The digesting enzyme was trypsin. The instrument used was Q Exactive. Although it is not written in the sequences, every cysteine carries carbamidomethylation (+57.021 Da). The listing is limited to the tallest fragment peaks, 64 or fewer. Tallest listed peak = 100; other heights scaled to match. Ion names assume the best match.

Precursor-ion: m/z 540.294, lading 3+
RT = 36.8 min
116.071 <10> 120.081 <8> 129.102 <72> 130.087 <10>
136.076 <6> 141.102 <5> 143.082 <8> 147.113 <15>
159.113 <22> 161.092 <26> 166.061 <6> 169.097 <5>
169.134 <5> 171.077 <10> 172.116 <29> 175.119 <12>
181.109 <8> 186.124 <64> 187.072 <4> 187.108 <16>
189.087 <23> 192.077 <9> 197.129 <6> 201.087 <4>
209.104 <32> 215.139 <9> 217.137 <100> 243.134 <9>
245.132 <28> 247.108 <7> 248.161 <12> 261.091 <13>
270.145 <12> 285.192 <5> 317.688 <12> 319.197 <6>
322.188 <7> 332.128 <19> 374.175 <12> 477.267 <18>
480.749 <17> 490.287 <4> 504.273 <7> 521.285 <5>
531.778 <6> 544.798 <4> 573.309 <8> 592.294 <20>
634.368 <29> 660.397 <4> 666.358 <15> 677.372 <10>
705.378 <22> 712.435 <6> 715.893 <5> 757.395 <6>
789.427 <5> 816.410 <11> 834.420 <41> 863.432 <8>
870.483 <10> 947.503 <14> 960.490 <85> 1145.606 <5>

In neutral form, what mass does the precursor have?
It comes to 1617.860 Da, via (m/z − 1.00728) × 3.

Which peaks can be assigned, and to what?
175.119 y1
521.285 y4
677.372 y6
863.432 y8
960.490 y9
480.749 y9 2+
544.798 y10 2+
1145.606 y11
573.309 y11 2+
666.358 y13 2+
715.893 y14 2+
189.087 b2
171.077 b2-H2O
270.145 b3-H2O
161.092 a2
285.192 int. VGK
120.081 imm. F

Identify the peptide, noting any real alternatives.
TSVSVGKPGEGVQFAR - 90%
Probably co-isolated: MLELDGTATK, charge 2, m/z 539.78; its peaks: y1 147.113, b2 245.132, y2 248.161, y3 319.197, b3 374.175, y5 477.267, y6 592.294, y7 705.378, y8 834.420, y9 947.503